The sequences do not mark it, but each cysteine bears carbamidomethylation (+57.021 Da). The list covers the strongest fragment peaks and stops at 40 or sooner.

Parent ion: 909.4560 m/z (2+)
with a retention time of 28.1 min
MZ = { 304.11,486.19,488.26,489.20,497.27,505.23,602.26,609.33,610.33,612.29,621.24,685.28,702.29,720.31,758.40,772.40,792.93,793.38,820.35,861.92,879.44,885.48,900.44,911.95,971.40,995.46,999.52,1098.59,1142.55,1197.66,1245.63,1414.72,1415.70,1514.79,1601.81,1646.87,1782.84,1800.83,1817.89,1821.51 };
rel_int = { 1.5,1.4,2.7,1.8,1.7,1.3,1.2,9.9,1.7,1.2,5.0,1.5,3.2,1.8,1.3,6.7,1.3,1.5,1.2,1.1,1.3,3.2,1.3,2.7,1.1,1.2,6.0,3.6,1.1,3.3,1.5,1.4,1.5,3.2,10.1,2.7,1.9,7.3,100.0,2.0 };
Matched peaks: y5 (609.33), y6 +Y (772.40), y7 +I (885.48), y8 +N (999.52), y9 +V (1098.59), y10 +V (1197.66), y13 +TTN[Deamidated] (1514.79), y14 +S (1601.81), b3 +SES (304.11), b6 +TTN[Deamidated] (621.24), b7 +V (720.31), b7-H2O (702.29), p-H2O²⁺ (900.44), p (1817.89)
Call: SESTTN[Deamidated]VVNIYGNYKK
Certainty: good
Modified residues: deamidation on N6
Chemical formula: C79H124N20O29
Error: +7.2 ppm
Intensity explained: 77%
Bond coverage: 8 of 15

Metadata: The sample was sourced from Flavobacterium johnsoniae. Protease used: trypsin. Measured on timsTOF Pro.